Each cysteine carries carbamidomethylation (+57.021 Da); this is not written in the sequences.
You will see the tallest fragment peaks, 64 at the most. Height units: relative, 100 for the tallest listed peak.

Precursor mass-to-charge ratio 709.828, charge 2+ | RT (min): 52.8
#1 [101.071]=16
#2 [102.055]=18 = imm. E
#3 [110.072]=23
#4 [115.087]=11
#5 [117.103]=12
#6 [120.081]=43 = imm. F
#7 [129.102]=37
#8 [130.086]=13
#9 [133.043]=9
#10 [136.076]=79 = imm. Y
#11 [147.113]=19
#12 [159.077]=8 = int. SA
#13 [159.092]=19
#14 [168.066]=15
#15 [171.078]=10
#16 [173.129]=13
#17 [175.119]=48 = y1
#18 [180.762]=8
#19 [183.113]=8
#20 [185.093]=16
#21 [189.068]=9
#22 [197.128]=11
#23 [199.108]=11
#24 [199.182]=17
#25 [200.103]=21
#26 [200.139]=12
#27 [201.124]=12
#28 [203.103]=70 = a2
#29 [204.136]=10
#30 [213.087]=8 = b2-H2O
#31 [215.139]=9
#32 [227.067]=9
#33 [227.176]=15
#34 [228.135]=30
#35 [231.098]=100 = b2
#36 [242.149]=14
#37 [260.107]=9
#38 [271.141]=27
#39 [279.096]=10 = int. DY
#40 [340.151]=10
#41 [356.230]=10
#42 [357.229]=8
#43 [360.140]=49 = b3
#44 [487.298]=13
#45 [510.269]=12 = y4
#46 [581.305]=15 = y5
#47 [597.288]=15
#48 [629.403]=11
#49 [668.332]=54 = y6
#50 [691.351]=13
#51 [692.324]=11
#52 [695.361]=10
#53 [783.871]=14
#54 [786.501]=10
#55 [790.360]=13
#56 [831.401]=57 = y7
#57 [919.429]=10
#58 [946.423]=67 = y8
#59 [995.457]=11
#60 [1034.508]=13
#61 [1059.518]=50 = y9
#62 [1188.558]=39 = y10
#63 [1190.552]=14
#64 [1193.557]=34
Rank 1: TEELDYSASTFR
Conf.: very high
PTMs: none | Chemical formula: C61H91N15O24 | Monoisotopic mass: 1417.6361 Da | Intensity explained: 52% | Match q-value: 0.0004 | Observed mass: 1417.641 Da | Order taken from the database: T1-E2, S9-F11

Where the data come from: Digestion of the proteins employed trypsin. Tandem mass spectra were obtained on Q Exactive HF-X by means of HCD fragmentation.